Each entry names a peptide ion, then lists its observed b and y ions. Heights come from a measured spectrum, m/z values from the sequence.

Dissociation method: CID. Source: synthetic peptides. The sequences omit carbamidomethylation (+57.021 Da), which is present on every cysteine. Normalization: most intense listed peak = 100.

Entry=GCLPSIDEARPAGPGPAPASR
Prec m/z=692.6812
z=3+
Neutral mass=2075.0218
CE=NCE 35
218.059|2 b2+
331.143|4 b3+
376.706|1 y8++
489.262|3 y11++
550.264|1 b10++
567.312|7 y12++
598.331|1 y6+
602.831|2 y13++
628.312|2 b6+
662.819|3 b13++
667.352|3 y14++
724.866|13 y15++
781.408|7 y16++
809.426|1 y9+
824.924|3 y17++
873.450|100 y18++
929.992|13 y19++
943.419|1 b9+
977.516|1 y11+
1099.520|1 b10+

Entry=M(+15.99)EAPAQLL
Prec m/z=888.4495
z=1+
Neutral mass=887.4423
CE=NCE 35
277.085|2 b2+
348.122|4 b3+
373.245|2 y3+
516.212|8 b5+
541.334|100 y5+
612.372|27 y6+
644.271|30 b6+
741.414|2 y7+
757.355|92 b7+

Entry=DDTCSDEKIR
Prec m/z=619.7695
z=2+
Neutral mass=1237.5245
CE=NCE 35
175.119|1 y1+
231.061|3 b2+
288.203|6 y2+
330.687|5 y5++
332.109|4 b3+
416.298|15 y3+
454.219|20 y7++
492.139|2 b4+
504.743|100 y8++
545.341|23 y4+
562.256|57 y9++
579.172|3 b5+
660.367|16 y5+
694.198|4 b6+
747.400|41 y6+
823.241|5 b7+
907.430|19 y7+
951.336|2 b8+
1008.478|4 y8+
1064.420|9 b9+

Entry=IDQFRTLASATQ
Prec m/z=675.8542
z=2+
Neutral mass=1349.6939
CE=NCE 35
248.124|31 y2+
319.161|15 y3+
357.177|6 b3+
406.193|29 y4+
424.235|1 y8++
437.743|1 b7++
473.261|3 b8++
477.230|26 y5+
497.769|4 y9++
504.245|6 b4+
516.777|4 b9++
552.296|18 b10++
561.799|21 y10++
590.314|9 y6+
602.820|56 b11++
619.312|5 y11++
660.346|14 b5+
691.362|8 y7+
761.394|12 b6+
847.463|7 y8+
874.478|59 b7+
945.515|100 b8+
994.532|7 y9+
1032.547|49 b9+
1103.584|70 b10+
1122.590|2 y10+
1204.632|68 b11+